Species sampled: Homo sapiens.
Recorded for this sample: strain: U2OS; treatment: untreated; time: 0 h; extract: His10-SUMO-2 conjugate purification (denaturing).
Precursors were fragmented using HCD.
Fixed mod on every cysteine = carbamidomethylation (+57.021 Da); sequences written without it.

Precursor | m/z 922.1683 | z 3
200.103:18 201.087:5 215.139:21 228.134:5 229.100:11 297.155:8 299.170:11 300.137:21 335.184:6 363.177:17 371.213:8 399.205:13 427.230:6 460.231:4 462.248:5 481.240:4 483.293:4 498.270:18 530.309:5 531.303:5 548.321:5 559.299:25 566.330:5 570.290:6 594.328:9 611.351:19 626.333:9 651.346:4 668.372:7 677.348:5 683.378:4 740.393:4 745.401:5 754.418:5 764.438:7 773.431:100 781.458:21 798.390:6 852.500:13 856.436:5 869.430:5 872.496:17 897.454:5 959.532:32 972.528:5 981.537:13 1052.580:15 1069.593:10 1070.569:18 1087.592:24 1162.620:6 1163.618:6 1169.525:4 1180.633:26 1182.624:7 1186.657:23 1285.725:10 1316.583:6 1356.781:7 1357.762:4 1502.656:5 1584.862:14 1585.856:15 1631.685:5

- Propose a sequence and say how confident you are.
  AQVQALGLAEAQPMAVVQSVPGAHPVPV, probability 0.99

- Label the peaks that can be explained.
  200.10 -> b2, 201.09 -> int. AE, 215.14 -> y2, 228.13 -> int. QV, 229.10 -> int. PM, 297.16 -> int. AQP, 299.17 -> b3, 300.14 -> int. PMA, 363.18 -> int. PGAH, 399.21 -> int. PMAV, 427.23 -> b4, 460.23 -> int. PGAHP, 481.24 -> b5-NH3, 498.27 -> b5, 548.32 -> y5, 559.30 -> int. PGAHPV, 594.33 -> b6-NH3, 611.35 -> b6, 626.33 -> int. PMAVVQ, 651.35 -> b7-NH3, 668.37 -> b7, 764.44 -> b8-NH3, 773.43 -> y8, 781.46 -> b8, 852.50 -> b9, 872.50 -> y9, 959.53 -> y10, 981.54 -> b10, 1052.58 -> b11, 1070.57 -> y11-NH3, 1087.59 -> y11, 1162.62 -> b12-H2O, 1163.62 -> b12-NH3, 1180.63 -> b12, 1186.66 -> y12, 1285.73 -> y13, 1584.86 -> y16, 1585.86 -> y16 13C

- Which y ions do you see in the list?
  y2, y5, y8, y9, y10, y11, y12, y13 and y16.

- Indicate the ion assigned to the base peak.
  The m/z 773.431 peak is y8, meaning the last 8 residues (PGAHPVPV), charge 1+.

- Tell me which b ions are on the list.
  b2, b3, b4, b5, b6, b7, b8, b9, b10, b11 and b12.